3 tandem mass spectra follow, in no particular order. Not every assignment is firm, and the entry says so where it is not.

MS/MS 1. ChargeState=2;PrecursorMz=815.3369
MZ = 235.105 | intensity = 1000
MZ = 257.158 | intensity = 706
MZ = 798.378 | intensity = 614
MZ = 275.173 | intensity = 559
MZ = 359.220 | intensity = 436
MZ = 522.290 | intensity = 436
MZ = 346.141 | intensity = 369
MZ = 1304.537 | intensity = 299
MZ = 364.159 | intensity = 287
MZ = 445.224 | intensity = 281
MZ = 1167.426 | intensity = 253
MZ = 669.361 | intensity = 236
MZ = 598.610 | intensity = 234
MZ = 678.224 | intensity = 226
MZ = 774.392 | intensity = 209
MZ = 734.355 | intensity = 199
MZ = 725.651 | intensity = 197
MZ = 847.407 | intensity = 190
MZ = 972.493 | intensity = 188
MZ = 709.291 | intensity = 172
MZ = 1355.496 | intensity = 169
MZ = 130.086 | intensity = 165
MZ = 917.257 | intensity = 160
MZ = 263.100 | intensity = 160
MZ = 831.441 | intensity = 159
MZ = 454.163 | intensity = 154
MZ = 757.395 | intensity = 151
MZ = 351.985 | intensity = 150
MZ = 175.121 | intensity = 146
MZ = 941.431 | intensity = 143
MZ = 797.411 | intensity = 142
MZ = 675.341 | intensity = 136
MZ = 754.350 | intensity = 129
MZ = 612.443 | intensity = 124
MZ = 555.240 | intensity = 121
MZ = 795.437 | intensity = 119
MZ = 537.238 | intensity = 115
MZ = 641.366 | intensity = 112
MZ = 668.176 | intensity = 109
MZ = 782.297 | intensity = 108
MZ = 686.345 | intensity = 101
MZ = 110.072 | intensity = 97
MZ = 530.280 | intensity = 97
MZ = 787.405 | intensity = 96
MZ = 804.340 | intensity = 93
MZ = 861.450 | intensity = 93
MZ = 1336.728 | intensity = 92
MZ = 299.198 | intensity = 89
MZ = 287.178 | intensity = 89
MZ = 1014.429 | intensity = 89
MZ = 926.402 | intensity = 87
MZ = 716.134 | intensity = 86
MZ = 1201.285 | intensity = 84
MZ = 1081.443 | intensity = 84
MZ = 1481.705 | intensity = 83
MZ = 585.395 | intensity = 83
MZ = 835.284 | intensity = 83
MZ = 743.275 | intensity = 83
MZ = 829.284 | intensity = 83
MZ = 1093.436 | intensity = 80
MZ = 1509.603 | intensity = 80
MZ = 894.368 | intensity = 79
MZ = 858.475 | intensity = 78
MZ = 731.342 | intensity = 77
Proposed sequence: DFTVSAM(+31.99)HGDM(+15.99)DQK, probability 0.40; another sequence or form, probability 0.60
Peaks accounted for:
  110.07 immonium H
  130.09 y1-NH3
  235.11 a2
  263.10 b2
  275.17 y2
  346.14 b3-H2O
  364.16 b3
  537.24 y4
  709.29 y6
  1093.44 b10
  1167.43 y10
  1355.50 b12

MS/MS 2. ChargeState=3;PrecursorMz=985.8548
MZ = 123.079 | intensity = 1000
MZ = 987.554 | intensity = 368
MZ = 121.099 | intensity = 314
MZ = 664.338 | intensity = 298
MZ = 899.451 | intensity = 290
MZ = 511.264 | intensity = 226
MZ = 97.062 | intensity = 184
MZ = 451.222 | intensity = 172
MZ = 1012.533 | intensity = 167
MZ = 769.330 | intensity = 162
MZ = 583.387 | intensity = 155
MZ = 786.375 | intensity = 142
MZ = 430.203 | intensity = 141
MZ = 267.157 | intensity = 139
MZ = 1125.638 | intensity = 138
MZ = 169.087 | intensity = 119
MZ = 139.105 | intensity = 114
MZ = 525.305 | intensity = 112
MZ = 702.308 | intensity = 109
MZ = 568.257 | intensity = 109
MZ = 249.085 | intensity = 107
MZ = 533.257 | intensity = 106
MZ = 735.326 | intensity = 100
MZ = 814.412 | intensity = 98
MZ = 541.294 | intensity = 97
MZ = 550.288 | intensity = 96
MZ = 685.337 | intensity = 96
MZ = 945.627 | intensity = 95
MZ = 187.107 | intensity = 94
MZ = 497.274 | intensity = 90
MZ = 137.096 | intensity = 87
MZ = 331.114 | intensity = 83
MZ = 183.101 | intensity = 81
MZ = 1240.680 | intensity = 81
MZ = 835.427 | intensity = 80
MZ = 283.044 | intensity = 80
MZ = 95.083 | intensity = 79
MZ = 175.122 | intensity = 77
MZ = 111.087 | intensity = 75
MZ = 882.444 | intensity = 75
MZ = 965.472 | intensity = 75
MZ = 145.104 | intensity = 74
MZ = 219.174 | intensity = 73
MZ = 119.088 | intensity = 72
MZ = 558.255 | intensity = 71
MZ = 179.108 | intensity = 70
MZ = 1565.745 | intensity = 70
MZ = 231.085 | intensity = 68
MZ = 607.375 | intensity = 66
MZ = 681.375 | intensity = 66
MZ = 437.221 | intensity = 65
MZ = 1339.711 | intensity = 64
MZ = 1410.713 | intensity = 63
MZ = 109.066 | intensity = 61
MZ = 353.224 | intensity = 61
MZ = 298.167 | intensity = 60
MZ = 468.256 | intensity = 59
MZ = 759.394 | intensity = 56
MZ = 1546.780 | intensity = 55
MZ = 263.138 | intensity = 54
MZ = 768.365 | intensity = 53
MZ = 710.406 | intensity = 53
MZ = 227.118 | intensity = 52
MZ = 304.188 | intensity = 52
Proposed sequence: SENVQDLLLLDVAPLSLGLETAGGVM(+15.99)TAL, probability 0.90
Theoretical neutral mass: 2954.5522 Da; Explained intensity: 21%; Source protein: Heat shock 70 kDa protein 1A (HSPA1A, P0DMV8)
Peaks accounted for:
  304.19 y3
  451.22 y4
  550.29 y5
  558.26 b5
  664.34 y7
  768.37 b7-H2O
  769.33 b7-NH3
  786.38 b7
  899.45 b8
  965.47 y10
  1012.53 b9
  1339.71 b12

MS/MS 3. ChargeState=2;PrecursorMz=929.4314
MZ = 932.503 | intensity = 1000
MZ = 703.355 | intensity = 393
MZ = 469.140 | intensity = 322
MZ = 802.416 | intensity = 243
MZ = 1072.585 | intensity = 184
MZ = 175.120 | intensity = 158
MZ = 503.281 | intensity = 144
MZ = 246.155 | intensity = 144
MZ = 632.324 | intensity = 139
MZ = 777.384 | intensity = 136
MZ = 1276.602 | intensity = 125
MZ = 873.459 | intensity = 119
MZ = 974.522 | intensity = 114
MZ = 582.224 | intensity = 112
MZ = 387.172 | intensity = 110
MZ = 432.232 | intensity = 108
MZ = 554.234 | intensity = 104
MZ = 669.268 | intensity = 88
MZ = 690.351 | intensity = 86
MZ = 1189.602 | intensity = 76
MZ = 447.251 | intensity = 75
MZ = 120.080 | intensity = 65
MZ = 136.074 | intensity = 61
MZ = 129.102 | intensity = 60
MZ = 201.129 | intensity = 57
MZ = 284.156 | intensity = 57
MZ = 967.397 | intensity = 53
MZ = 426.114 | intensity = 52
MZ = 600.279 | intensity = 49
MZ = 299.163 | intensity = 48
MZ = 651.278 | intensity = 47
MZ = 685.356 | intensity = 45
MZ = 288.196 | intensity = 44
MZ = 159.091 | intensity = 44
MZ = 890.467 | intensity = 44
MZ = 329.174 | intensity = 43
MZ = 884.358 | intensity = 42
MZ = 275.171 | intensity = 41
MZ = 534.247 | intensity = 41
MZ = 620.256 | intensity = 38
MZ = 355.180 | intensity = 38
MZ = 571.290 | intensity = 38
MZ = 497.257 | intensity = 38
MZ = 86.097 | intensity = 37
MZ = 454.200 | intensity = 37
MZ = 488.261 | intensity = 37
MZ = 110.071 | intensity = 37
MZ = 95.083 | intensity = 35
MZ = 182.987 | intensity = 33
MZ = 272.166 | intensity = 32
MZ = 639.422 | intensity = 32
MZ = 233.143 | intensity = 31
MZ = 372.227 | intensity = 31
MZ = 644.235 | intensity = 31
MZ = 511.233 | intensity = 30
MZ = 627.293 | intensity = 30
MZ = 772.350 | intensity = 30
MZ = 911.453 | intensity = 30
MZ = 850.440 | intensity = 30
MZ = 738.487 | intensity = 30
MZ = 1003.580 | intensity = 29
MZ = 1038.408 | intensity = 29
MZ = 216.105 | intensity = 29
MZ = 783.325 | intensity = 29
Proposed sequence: AVC(+47.98)M(+15.99)LSNTTAVAEAWAR, probability 0.85; another sequence or form, probability 0.15
Theoretical neutral mass: 1856.8397 Da; Explained intensity: 43%; Source protein: Tubulin alpha-1C chain (TUBA1C, Q9BQE3)
Peaks accounted for:
  86.10 immonium L/I
  159.09 immonium W
  175.12 y1
  246.16 y2
  432.23 y3
  469.14 b4
  503.28 y4
  554.23 a5
  582.22 b5
  632.32 y5
  669.27 b6
  703.36 y6
  802.42 y7
  873.46 y8
  884.36 b8
  967.40 b9-H2O
  974.52 y9
  1038.41 b10-H2O
  1189.60 y11

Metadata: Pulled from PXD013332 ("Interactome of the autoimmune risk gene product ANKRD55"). The origin of the sample is Homo sapiens. Conditions of this sample: strain: HEK293; material: cells; genotype: overexpression of FLAG-ANKRD55 isoform 001; extract: total protein extract, FLAG immunoprecipitate; method: nanoLC-MS/MS, LTQ Orbitrap XL, DDA CID. Digestion of the proteins employed trypsin. The fragments were produced by CID.